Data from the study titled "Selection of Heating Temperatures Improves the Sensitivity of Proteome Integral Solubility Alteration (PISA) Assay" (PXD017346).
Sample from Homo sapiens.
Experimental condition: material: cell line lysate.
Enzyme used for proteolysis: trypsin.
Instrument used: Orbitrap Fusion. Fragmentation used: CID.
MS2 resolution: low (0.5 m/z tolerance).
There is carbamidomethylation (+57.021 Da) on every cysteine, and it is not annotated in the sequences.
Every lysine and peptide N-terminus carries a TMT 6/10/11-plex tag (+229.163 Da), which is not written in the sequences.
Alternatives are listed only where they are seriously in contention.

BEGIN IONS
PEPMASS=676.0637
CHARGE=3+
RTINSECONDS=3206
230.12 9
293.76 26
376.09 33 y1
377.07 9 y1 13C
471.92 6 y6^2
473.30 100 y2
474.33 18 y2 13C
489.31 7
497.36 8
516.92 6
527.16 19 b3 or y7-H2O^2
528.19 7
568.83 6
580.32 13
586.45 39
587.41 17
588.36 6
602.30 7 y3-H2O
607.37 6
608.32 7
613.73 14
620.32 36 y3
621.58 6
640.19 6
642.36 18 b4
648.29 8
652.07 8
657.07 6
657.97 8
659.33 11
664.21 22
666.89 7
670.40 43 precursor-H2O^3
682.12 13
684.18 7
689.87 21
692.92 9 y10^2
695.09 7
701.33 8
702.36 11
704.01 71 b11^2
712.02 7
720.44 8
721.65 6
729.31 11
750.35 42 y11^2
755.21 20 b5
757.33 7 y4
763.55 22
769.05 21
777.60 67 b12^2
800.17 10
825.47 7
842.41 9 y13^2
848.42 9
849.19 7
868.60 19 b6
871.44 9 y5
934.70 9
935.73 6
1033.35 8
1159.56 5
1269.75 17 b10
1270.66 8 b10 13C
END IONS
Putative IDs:
  IALDLISEANHFPK 0.99
Modified residues: only the fixed ones
Molecular formula: C88[13C]8H154N20[15N]2O25
Calculated monoisotopic mass: 2025.1665 Da
Precursor mass error: +1.4 ppm
Explained intensity: 56%
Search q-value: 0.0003
Taxon: Homo sapiens
Neutral mass: 2025.169 Da
Residues the ladder does not order: A2-L3, S7-E8